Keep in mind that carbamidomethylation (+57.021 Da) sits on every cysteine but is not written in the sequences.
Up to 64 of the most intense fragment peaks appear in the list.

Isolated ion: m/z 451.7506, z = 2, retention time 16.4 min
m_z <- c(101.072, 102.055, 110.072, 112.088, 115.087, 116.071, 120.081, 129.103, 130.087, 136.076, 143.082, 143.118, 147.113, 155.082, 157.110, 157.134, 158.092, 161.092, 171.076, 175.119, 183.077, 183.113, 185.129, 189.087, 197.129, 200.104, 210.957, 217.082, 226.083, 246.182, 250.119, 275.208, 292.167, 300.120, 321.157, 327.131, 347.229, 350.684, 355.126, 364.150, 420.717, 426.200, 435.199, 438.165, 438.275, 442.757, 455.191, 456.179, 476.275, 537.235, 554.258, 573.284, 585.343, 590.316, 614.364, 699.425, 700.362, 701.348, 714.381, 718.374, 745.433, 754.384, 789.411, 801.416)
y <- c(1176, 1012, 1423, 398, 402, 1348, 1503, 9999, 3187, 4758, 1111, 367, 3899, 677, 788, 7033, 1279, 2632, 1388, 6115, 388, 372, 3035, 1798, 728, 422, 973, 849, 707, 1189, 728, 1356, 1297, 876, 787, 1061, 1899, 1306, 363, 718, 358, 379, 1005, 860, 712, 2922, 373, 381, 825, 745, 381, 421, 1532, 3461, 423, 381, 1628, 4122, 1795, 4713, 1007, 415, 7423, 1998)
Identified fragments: 147.11 (y1 +K), 246.18 (y2 +V), 347.23 (y3 +T), 476.28 (y4 +E), 590.32 (y5 +N), 718.37 (y6 +Q), 789.41 (y7 +A), 185.13 (b2 +LA), 129.10 (y1-H2O), 130.09 (y1-NH3), 573.28 (y5-NH3), 700.36 (y6-H2O), 701.35 (y6-NH3), 350.68 (y6-H2O 2+), 157.13 (a2), 200.10 (AQ internal), 101.07 (imm Q), 102.06 (imm E)
Peptide call: LAQNETVK [0.99]
Calculated monoisotopic mass: 901.4869 Da; Error: -0.3 ppm; Share of listed intensity explained: 52%; Taxon: Clostridioides difficile; Measured neutral mass: 901.487 Da; Order not fixed by the main ion series: none

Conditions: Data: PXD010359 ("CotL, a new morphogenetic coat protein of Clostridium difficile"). Species: Clostridioides difficile 630. Experimental condition: strain: 630; material: spores; extract: total spore proteins, urea 8 M. The proteins had been digested by trypsin. Fragmentation was carried out by HCD, with Q Exactive HF as the instrument.